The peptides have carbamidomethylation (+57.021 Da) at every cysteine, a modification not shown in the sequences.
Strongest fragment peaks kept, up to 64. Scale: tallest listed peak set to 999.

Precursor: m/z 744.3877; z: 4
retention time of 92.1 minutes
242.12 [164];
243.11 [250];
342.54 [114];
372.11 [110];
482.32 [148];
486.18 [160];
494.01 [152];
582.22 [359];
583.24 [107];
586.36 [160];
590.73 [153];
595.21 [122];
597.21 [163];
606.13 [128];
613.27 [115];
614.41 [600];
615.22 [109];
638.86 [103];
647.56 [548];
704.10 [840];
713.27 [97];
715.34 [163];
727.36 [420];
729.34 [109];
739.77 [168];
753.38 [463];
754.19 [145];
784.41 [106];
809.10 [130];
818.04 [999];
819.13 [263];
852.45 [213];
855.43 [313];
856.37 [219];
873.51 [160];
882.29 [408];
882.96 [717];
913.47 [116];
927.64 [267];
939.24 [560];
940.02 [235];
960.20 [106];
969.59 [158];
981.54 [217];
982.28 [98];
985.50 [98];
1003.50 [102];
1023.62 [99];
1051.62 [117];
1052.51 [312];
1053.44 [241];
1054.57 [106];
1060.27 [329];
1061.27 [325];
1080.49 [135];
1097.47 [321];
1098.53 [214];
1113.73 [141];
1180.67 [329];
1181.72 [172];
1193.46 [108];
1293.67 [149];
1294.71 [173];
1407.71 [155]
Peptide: KLEDQLQGGQLEEVILQAEHELNLAR via the M+1 peak
Probability correct: 35%
Runners-up: KLEDQLQGGQ[Deamidated]LEEVILQAEHELNLAR [35%]; KLEDQLQ[Deamidated]GGQLEEVILQAEHELNLAR [10%]; something unlisted [20%]
Observed mass: 2973.522 Da (M+1 peak)
Annotated peaks (best match): b2 242.12, b4 486.18, y5 586.36, b5 614.41, b5 13C 615.22, y11(2+) 647.56, y12(2+) 704.10, y6 715.34, b6 727.36, precursor-18(4+) 739.77, y13(2+) 753.38, b14(2+) 784.41, y14-18(2+) 809.10, y14(2+) 818.04, y7 852.45, b7 855.43, b7 13C 856.37, y15-18(2+) 873.51, y15(2+) 882.96, y16(2+) 939.24, b9 969.59, y8 981.54, y17(2+) 1003.50, y9 1052.51, y9 13C 1053.44, y19(2+) 1060.27, b10-17 1080.49, b10 1097.47, b10 13C 1098.53, y10 or y21(2+) 1180.67, y11 1293.67

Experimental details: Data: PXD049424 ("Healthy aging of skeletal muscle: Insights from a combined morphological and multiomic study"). Organism(s): Homo sapiens. Conditions of this sample: material: skeletal muscle biopsy; clinical group: healthy (no neuromuscular disorder); extract: whole tissue protein lysate, tryptic digest. The proteins had been digested by trypsin. Data were collected with HCD fragmentation on Orbitrap Fusion Lumos. Fragment masses are of low resolution, good to about 0.5 m/z.